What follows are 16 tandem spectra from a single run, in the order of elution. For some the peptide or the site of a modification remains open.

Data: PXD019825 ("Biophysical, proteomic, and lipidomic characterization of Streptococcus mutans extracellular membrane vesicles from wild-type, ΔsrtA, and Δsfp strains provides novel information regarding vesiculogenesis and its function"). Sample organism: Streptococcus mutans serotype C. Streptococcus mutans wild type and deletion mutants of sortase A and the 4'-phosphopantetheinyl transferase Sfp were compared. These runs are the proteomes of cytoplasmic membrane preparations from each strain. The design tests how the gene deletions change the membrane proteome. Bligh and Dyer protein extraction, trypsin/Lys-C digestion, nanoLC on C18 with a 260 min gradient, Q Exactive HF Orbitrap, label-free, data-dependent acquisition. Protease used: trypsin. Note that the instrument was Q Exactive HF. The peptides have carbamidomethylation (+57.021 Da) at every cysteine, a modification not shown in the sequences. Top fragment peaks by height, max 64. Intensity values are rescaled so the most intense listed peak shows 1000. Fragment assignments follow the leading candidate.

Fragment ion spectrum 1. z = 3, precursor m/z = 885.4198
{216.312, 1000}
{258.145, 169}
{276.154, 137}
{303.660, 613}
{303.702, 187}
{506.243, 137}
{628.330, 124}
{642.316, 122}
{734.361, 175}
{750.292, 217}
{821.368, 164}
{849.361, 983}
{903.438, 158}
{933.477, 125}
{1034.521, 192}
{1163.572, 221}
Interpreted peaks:
ion	m/z
y2 +EK	276.154
y4 +TE	506.243
y6 +LD	734.361
y8 +AK	933.477
y9 +T	1034.521
y10 +E	1163.572
b6	750.292
b7 +V	849.361
y2-18	258.145
a7	821.368
Suggested sequence: KDEFDDVPLSDTQETAKLDTEEK via the M+1 peak - fairly high, 85%
Neutral mass: 2653.238 Da (M+1 peak) | Residues whose order the peaks leave open: K1-D6, P8-Q13, A16-K17, L18-D19, T20-E21, E22-K23

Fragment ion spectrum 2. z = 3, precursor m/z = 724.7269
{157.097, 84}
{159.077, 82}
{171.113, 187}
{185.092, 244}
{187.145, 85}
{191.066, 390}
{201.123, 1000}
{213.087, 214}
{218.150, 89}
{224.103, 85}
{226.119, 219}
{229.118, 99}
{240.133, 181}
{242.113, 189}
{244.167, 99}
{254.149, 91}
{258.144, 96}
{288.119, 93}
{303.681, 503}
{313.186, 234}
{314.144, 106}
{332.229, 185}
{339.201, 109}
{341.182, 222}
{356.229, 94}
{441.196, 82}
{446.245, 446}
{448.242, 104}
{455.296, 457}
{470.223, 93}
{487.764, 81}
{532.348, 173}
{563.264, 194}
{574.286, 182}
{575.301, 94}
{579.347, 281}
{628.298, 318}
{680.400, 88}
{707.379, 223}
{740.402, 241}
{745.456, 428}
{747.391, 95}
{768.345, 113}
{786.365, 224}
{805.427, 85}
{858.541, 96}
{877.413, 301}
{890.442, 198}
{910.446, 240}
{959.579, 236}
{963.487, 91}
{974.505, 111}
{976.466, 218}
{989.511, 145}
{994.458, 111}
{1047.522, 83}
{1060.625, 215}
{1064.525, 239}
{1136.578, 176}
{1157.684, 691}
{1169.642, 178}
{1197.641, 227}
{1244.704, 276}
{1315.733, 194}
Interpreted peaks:
ion	m/z
y3 +GKK	332.229
y5 +TV	532.348
y7 +NV	745.456
y8 +I	858.541
y9 +T	959.579
y10 +T	1060.625
y11 +P	1157.684
y11^2	579.347
y12 +S	1244.704
y13 +A	1315.733
b2 +DL	229.118
b5 +PSG	470.223
a2	201.123
int(PSG-18)	224.103
int(VSA-18)	240.133
int(PSG)	242.113
int(VSA)	258.144
int(SAE)	288.119
int(PSGV)	341.182
Suggested sequence: DLPSGVSAEASPTTINVTVGKK via the M+1 peak - high, 99%
Neutral mass: 2171.159 Da (M+1 peak) | Residues whose order the peaks leave open: D1-L2, P3-G5, V6-E9, N16-V17, T18-V19, G20-K22

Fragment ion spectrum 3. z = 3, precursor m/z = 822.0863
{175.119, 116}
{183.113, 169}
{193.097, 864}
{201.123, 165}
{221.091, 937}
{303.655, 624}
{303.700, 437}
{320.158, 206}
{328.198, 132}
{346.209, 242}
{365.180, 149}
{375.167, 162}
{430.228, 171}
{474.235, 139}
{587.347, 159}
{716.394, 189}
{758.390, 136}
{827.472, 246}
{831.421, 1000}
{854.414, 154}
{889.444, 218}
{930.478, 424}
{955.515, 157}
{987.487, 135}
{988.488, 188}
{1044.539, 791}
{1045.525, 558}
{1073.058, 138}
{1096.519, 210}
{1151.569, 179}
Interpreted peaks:
ion	m/z
y3 +QAK	346.209
y5 +QL	587.347
y6 +E	716.394
y7 +D	831.421
y8 +V	930.478
y9 +N	1044.539
b2 +GY	221.091
b3 +V	320.158
y2-17	201.123
y3-18	328.198
b5-18	474.235
b14-18^2	758.390
a2	193.097
Suggested sequence: GYVTALSQEKDNINVDEQLQAK via the M+1 peak - medium, 80%
Neutral mass: 2463.237 Da (M+1 peak)

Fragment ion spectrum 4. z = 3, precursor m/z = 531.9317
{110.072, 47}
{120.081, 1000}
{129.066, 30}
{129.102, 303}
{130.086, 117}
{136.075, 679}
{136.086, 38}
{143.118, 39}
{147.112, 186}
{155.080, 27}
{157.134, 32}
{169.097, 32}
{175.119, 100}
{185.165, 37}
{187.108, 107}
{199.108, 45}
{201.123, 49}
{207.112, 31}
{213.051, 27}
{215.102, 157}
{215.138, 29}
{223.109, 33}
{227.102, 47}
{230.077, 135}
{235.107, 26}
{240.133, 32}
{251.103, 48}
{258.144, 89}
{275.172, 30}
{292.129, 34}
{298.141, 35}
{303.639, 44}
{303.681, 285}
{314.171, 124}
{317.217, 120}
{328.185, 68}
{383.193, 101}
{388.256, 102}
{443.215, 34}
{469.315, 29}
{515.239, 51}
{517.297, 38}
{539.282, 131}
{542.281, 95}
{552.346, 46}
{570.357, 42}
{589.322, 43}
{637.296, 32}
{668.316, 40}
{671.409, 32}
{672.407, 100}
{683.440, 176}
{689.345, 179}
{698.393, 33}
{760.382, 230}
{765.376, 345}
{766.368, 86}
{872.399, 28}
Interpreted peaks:
ion	m/z
y1 +K	147.112
y3 +GI	317.217
y4 +A	388.256
y5 +E	517.297
y7 +GD	689.345
y8 +A	760.382
b2 +VD	215.102
b3 +V	314.171
b5 +LD	542.281
y1-18	129.102
y1-17	130.086
a2	187.108
int(DVL)	328.185
int(DVLD)	443.215
immonium Y	136.075
Suggested sequence: VDVLDYQAGDEAGIK via the M+1 peak - high, 99%
Neutral mass: 1592.773 Da (M+1 peak) | Residues whose order the peaks leave open: V1-D2, L4-D5, Y6-Q7, G9-D10, G13-I14

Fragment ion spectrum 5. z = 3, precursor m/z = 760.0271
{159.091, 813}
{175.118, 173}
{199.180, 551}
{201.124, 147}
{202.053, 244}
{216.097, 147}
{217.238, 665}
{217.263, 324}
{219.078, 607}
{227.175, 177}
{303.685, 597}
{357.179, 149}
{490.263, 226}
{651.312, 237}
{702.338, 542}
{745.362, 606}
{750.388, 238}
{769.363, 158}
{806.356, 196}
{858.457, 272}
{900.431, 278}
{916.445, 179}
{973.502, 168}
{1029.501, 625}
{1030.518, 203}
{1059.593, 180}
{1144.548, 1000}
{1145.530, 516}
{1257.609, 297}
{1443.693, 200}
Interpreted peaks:
ion	m/z
y7	745.362
y8 +L	858.457
y10 +GN	1029.501
y11 +D	1144.548
y12 +I	1257.609
y13 +W	1443.693
b2 +AM(+15.99)	219.078
int(TV)	201.124
int(TN)	216.097
immonium W	159.091
Suggested sequence: AM(+15.99)TNATVEWIDGNLGAHTTMK via the M+1 peak - fairly high, 90%
Neutral mass: 2277.059 Da (M+1 peak) | Residues whose order the peaks leave open: A1-M2, T3-E8, G12-N13, G15-K21

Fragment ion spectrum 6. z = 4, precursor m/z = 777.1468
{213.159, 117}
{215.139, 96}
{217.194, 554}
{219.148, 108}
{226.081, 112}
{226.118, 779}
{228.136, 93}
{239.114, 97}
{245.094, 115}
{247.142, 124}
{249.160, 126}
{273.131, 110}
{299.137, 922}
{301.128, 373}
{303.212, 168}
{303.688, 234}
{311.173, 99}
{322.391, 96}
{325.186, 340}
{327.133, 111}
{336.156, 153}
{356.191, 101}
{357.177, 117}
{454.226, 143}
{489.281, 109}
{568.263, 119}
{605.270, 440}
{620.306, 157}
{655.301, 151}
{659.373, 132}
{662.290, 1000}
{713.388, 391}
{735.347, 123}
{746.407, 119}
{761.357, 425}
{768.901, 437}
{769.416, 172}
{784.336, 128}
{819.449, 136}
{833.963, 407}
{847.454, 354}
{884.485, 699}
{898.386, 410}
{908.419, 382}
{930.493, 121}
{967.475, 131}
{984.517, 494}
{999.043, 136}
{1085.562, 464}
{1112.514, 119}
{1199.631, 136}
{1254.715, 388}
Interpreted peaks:
ion	m/z
y2 +RK	303.212
y4 +AD	489.281
y6 +GL	659.373
y7 +S	746.407
y8 +T	847.454
y9 +H	984.517
y10 +T	1085.562
y13^2 +NLL	713.388
y15^2 +IQ	833.963
y16^2 +T	884.485
b2 +YY	327.133
y9-17	967.475
y14-17^2	768.901
a2	299.137
int(PQV)	325.186
int(IQN)	356.191
int(QVE)	357.177
int(PQVE)	454.226
int(PQVENS)	655.301
Suggested sequence: YYPQVENSENITIQNLLTHTSGLADRK via the M+1 peak - medium, 80%
Neutral mass: 3104.558 Da (M+1 peak)

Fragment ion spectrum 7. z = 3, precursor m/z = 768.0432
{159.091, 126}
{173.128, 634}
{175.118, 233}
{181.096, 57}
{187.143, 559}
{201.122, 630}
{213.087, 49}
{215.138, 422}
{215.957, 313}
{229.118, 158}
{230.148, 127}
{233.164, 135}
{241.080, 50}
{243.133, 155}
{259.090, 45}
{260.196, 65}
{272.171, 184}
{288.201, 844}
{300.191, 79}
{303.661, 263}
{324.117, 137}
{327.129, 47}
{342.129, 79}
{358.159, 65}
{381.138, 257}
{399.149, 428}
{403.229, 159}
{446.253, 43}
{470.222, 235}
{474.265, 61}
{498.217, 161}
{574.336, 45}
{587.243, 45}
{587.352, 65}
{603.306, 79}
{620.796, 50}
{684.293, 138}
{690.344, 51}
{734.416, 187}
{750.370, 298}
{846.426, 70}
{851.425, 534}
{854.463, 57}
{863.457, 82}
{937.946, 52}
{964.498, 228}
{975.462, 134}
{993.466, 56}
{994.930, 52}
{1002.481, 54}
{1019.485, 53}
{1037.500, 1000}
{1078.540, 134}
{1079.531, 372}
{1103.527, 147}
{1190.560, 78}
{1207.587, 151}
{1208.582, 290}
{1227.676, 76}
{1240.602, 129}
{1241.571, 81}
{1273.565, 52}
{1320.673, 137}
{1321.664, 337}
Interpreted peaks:
ion	m/z
y1 +R	175.118
y2 +L	288.201
y3 +N(+0.98)	403.229
y6 +ATD	690.344
y8 +GV	846.426
y9 +E	975.462
y10 +Q	1103.527
y11^2 +H	620.796
b2 +SL	201.122
b3 +V	300.191
a2	173.128
int(VEE)	358.159
Suggested sequence: SLVEELDYLHQEGVATDN(+0.98)LR - high, 99%
Neutral mass: 2301.108 Da | Residues whose order the peaks leave open: S1-L2, E4-L9, G13-V14, A15-D17

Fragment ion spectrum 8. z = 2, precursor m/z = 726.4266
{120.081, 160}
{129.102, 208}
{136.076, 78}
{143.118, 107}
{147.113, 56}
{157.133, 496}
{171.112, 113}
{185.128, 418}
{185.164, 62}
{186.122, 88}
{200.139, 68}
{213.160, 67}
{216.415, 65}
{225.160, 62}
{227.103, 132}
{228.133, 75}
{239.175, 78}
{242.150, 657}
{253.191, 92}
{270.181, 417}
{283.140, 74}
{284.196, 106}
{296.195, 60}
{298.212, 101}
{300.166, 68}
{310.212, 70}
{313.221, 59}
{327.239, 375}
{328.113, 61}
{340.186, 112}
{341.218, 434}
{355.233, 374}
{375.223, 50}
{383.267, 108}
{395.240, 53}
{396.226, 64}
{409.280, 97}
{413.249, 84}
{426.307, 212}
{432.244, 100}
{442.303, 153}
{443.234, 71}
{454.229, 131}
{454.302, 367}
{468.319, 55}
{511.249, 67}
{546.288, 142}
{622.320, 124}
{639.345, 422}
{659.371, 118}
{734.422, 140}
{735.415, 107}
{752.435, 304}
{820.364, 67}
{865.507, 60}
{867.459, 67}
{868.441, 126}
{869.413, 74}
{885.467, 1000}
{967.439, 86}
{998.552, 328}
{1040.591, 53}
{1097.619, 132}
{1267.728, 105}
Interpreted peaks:
ion	m/z
y3 +KLD	375.223
y4 +G	432.244
y5 +N	546.288
y6 +L	659.371
y8 +PE	885.467
y8^2	443.234
y9 +I	998.552
y10 +V	1097.619
y12 +GL	1267.728
b2 +AI	185.128
b3 +G	242.150
b4 +L	355.233
b5 +V	454.302
y8-18	867.459
y8-17	868.441
a2	157.133
a4	327.239
a5	426.307
int(IG-28)	143.118
int(IG)	171.112
int(LV-28)	185.164
int(GK)	186.122
int(LN-28)	200.139
int(LV)	213.160
int(PE)	227.103
int(LN)	228.133
int(GLV)	270.181
int(IGL)	284.196
int(NGK)	300.166
int(VIP)	310.212
int(IPE)	340.186
int(IGLV)	383.267
int(LNGK)	413.249
int(PELN)	454.229
int(PELNG)	511.249
int(PELNGK)	639.345
Suggested sequence: AIGLVIPELNGKLD - high, 99%
Neutral mass: 1450.839 Da | Residues whose order the peaks leave open: A1-I2, P7-E8, K12-D14

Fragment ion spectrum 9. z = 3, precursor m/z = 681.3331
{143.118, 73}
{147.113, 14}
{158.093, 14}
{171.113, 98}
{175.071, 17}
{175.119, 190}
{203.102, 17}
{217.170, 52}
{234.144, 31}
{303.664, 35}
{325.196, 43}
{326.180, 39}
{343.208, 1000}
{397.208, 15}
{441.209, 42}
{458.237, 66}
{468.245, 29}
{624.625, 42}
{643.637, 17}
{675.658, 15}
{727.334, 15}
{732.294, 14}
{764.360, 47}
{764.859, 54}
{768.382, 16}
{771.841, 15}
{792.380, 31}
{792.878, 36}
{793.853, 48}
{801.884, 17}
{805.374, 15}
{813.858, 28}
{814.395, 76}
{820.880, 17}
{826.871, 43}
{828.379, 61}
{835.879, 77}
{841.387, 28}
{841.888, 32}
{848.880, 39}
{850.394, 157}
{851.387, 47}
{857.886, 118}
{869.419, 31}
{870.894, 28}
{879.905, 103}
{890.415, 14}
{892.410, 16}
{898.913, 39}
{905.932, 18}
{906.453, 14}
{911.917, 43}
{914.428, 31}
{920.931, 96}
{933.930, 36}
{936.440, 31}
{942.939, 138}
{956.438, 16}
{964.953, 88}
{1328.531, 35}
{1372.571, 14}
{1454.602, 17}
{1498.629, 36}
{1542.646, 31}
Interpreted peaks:
ion	m/z
y1 +R	175.119
y3 +PA	343.208
y4 +D	458.237
y16^2	851.387
y17^2 +G	879.905
y18^2 +I	936.440
y19^2 +G	964.953
y19^3	643.637
b2 +IG	171.113
y1-17	158.093
y3-18	325.196
y3-17	326.180
y4-17	441.209
y17-18^2	870.894
y19-17^2	956.438
a2	143.118
precursor-17^3	675.658
int(TT)	203.102
Suggested sequence: IGIGGFNALTALSTTEDPAR plus a calcium ion in place of two protons (+37.947 Da), site not determined - low, 40%
Neutral mass: 2040.977 Da

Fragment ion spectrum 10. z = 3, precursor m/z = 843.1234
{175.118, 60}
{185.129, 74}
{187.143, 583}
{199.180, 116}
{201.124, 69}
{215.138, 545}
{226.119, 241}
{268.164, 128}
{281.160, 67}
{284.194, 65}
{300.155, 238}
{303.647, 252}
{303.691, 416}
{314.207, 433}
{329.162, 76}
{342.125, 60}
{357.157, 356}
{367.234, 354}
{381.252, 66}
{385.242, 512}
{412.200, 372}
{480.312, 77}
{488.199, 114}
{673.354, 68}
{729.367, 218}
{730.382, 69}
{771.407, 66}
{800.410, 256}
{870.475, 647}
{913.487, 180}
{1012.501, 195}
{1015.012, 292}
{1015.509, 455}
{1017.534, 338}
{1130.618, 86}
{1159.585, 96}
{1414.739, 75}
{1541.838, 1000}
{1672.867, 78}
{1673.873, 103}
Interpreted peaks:
ion	m/z
y8	870.475
y9 +F	1017.534
y10 +I	1130.618
y15	1541.838
y15^2	771.407
y16 +M	1672.867
y20^2	1015.012
b2 +TI	215.138
b3 +V	314.207
b4 +A	385.242
b4-18	367.234
b5-18	480.312
a2	187.143
int(AL)	185.129
int(PGA)	226.119
int(LPG)	268.164
int(IVA)	284.194
int(PGAM)	357.157
int(PGAMM)	488.199
y20^2 M+1	1015.509
y16 M+1	1673.873
Suggested sequence: TIVALPGAMMPSGGLIFPGNLRGEK via the M+1 peak - fairly high, 90%
Neutral mass: 2526.348 Da (M+1 peak) | Residues whose order the peaks leave open: T1-I2, P6-M9, P11-L15, P18-K25

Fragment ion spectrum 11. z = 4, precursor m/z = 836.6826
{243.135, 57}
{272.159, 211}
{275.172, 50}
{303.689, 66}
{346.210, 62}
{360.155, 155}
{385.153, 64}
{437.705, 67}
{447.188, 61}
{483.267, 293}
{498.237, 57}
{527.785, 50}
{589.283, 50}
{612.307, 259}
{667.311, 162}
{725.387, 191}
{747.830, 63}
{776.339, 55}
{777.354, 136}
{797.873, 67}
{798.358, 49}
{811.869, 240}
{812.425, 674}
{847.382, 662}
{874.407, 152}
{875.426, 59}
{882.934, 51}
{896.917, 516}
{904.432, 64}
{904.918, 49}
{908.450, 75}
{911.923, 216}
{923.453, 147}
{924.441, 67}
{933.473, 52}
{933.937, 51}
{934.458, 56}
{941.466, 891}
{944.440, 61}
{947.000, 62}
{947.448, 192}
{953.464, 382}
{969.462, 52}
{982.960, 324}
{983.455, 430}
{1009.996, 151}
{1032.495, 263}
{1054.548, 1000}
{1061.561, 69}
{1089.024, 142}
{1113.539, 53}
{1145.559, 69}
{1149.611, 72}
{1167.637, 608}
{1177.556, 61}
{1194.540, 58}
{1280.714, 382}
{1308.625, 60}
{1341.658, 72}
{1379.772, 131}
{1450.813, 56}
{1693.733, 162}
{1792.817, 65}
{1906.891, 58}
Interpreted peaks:
ion	m/z
y2 +QK	275.172
y3 +A	346.210
y4 +H	483.267
y5 +E	612.307
y6 +L	725.387
y7 +S	812.425
y8 +E	941.466
y9 +L	1054.548
y9^2	527.785
y10 +I	1167.637
y11 +L	1280.714
y12 +V	1379.772
y13 +A	1450.813
b3 +SAI	272.159
b10	1145.559
b16^3	589.283
b17^2 +G	911.923
b18^2 +A	947.448
b19^2 +A	982.960
b20^2 +V	1032.495
b21^2 +L	1089.024
y8-18	923.453
y8-17	924.441
y10-18	1149.611
b16-18^2	874.407
int(LE)	243.135
int(PFD)	360.155
b19^2 M+1	983.455
Suggested sequence: SAIPFDKDRN(+0.98)GFVMGEGAAVLILESLEHAQK - fairly high, 85%
Neutral mass: 3342.701 Da | Residues whose order the peaks leave open: S1-I3, P4-N10, G11-E16, Q30-K31

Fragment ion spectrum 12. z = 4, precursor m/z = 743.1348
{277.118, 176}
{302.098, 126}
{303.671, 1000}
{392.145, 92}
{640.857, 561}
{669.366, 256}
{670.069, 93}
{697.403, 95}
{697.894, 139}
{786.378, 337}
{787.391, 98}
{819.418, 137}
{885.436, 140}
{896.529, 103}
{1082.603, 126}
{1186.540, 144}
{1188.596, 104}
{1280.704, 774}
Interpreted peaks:
ion	m/z
y5	669.366
y7 +KV	896.529
y9 +AD	1082.603
y11 +PT	1280.704
y11^2	640.857
y12^2 +L	697.403
b6	786.378
b7 +V	885.436
b10 +DAD	1186.540
int(FE)	277.118
int(DAD)	302.098
int(DFE)	392.145
Suggested sequence: KENDWLVDADFELLPTADKVFAYLR via the M+1 peak - fairly high, 90%
Neutral mass: 2968.510 Da (M+1 peak) | Residues whose order the peaks leave open: K1-L6, D8-D10, F11-L13, P15-T16, A17-D18, K19-V20, F21-R25

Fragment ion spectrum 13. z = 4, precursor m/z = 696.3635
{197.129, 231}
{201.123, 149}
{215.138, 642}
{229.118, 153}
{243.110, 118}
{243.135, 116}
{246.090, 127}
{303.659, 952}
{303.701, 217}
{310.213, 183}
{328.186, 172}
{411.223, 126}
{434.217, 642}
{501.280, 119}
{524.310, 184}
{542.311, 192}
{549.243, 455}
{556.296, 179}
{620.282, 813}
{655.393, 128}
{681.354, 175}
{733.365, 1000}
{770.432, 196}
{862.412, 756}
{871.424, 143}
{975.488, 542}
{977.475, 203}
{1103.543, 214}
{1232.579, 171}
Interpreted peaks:
ion	m/z
y3 +QMR	434.217
y4 +D	549.243
y5 +A	620.282
y6 +L	733.365
y7 +E	862.412
y8 +L	975.488
y9 +Q	1103.543
y10 +E	1232.579
b2 +TI	215.138
b5 +IDV	542.311
b6 +L	655.393
b7 +D	770.432
b2-18	197.129
b3-18	310.213
b5-18	524.310
int(ID-28)	201.123
int(ID)	229.118
int(NQ)	243.110
int(LE)	243.135
int(IDV)	328.186
int(PVLNQE)	681.354
Suggested sequence: TIIDVLDVEPVLNQEQLELADQMR via the M+1 peak - fairly high, 95%
Neutral mass: 2781.425 Da (M+1 peak) | Residues whose order the peaks leave open: T1-I2, I3-V5, V8-Q14, Q22-R24

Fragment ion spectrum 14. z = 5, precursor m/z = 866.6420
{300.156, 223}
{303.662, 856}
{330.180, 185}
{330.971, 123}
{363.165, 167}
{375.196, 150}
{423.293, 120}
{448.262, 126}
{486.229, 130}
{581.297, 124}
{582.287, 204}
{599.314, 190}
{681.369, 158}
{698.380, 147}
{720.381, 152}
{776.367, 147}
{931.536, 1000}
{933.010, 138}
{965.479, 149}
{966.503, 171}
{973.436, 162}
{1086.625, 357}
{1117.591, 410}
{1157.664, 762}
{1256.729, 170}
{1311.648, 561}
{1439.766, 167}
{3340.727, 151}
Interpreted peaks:
ion	m/z
y11	1311.648
y12 +K	1439.766
y12^2	720.381
y16^2	931.536
b5	486.229
b6 +I	599.314
b7 +V	698.380
b9 +CD	973.436
b6-18	581.297
b6-17	582.287
int(LDA)	300.156
int(PLLV)	423.293
Suggested sequence: QTGAQIVCDFEGQTLLDALDYQPLLVKPNNHELEAIFK via the M+1 peak - low, 50% / QTGAQIVCDFEGQ(+0.98)TLLDALDYQPLLVKPNNHELEAIFK - very low, 5% / QTGAQIVCDFEGQTLLDALDYQ(+0.98)PLLVKPNNHELEAIFK - very low, 5%
Neutral mass: 4328.174 Da (M+1 peak)

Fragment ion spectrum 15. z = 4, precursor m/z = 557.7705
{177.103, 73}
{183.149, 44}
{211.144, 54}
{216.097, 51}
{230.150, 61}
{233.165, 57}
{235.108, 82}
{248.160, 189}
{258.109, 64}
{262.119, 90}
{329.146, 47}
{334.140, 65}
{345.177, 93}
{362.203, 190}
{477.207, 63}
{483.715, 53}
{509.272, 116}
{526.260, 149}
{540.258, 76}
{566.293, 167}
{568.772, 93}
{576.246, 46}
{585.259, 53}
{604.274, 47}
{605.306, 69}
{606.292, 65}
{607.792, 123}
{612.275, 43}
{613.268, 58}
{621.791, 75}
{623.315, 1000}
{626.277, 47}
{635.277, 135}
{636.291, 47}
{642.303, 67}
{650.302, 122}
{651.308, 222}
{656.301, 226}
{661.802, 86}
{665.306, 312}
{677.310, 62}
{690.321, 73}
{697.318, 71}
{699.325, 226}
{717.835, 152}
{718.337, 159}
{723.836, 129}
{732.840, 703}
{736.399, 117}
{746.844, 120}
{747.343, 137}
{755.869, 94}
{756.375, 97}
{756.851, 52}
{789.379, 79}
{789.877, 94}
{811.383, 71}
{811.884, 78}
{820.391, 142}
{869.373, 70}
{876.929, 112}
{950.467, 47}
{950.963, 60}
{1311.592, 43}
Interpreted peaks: none
Suggested sequence: no peptide assigned
Neutral mass: 2227.053 Da

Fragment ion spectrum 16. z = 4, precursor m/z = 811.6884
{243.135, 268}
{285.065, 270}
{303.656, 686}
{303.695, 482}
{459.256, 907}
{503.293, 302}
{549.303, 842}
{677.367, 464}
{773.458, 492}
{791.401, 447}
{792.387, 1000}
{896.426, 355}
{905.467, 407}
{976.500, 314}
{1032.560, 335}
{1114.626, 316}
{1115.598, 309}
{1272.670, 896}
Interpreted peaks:
ion	m/z
y5	549.303
y7 +GA	677.367
y8 +N(+0.98)	792.387
y9 +L	905.467
y10 +A	976.500
Suggested sequence: HALGLLTDDGLEVLVHVGLDTVALN(+0.98)GAPFSAK - low, 60%
Neutral mass: 3242.724 Da